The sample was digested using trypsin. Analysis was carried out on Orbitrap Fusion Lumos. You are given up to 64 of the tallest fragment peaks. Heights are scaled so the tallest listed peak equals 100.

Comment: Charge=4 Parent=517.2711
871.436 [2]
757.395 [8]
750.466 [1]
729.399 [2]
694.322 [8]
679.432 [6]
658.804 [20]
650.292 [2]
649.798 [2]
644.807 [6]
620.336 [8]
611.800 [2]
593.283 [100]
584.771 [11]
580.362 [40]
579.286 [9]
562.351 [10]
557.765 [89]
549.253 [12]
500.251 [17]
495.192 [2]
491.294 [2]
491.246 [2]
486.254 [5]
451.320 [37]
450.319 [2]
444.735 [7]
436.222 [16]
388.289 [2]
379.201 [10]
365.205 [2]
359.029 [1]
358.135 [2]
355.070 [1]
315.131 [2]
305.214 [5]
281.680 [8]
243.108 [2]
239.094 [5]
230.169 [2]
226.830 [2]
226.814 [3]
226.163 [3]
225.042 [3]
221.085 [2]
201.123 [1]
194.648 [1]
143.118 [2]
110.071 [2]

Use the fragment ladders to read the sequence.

With m/z 517.2711 and charge 4+, the precursor has a neutral mass of 2065.055 Da.

y series (read from the C-terminus; start 19.018, water plus a proton):
y1 451.320: +432.302 = K(+304.21)
y2 580.362: +129.042 = E
y3 679.432: +99.070 = V
y4 750.466: +71.034 = A
End of the y ladder to MH+: 1315.60 = an unread stretch

b-ion series, N-terminus onward, starting at 1.007 (a proton):
b1 491.294: +490.287 = W with the terminal +304.21
b2 620.336: +129.042 = E
b3 757.395: +137.059 = H
b4 871.436: +114.041 = N

Given the precursor mass, the b ion at 871.436 and the y ion at 750.466 break bonds that are 445.17 apart: an unread stretch

Together the steps give [TMTpro]-WEHN[445.17 Da]AVEK[TMTpro], with each open stretch written as its mass.

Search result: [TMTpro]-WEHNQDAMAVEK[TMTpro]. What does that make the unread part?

445.17: QDAM, 445.163 by calculation
Whole peptide: calculated 2065.055 Da, measured 2065.055.

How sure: confident
Assigned peaks: {"110.071": "immonium H", "226.163": "y1 2+", "243.108": "int. NQ", "281.680": "y2-H2O 2+", "305.214": "intact tag", "315.131": "int. QDA", "358.135": "int. NQD", "379.201": "b3 2+", "436.222": "b4 2+", "451.320": "y1", "491.246": "b5-H2O 2+", "491.294": "b1", "495.192": "int. HNQD", "500.251": "b5 2+", "549.253": "b6-NH3 2+", "557.765": "b6 2+", "562.351": "y2-H2O", "580.362": "y2", "584.771": "b7-NH3 2+", "593.283": "b7 2+", "620.336": "b2", "649.798": "b8-H2O 2+", "650.292": "b8-NH3 2+", "658.804": "b8 2+", "679.432": "y3", "694.322": "b9 2+", "729.399": "a3", "750.466": "y4", "757.395": "b3", "871.436": "b4"}